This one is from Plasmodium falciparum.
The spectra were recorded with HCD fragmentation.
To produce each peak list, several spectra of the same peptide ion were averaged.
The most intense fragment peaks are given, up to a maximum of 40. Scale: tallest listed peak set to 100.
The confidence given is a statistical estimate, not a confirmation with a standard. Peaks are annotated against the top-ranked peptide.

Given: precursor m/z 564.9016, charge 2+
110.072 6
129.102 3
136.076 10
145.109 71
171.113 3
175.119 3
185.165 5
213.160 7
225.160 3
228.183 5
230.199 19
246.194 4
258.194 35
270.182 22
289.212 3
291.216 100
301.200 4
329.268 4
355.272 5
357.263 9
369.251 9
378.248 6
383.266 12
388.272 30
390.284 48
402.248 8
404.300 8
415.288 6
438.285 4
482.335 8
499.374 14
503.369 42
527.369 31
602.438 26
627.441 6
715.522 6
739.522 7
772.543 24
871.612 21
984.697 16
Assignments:
mz,ion
291.216,y1 +K[iTRAQ4plex]
390.284,y2 +V
503.369,y3 +L
602.438,y4 +V
715.522,y5 +L
772.543,y6 +G
871.612,y7 +V
258.194,b1 +[iTRAQ4plex]-L
357.263,b2 +V
527.369,b4 +GL
739.522,b6 +VL
230.199,a1
329.268,a2
499.374,a4
171.113,internal-GL
185.165,internal-LV-CO
213.160,internal-LV
270.182,internal-VGL
369.251,internal-VGLV
383.266,internal-GLVL
145.109,cleaved tag
Candidate: [iTRAQ4plex]-LVGLVLVK[iTRAQ4plex]
How sure: 99%
Mods: an iTRAQ 4-plex tag on the N-terminus and an iTRAQ 4-plex tag on K8
Molecular formula: C49[13C]6H101N11[15N]2O11
Calculated monoisotopic mass: 1127.7886 Da
Cleavages seen: 7 of 7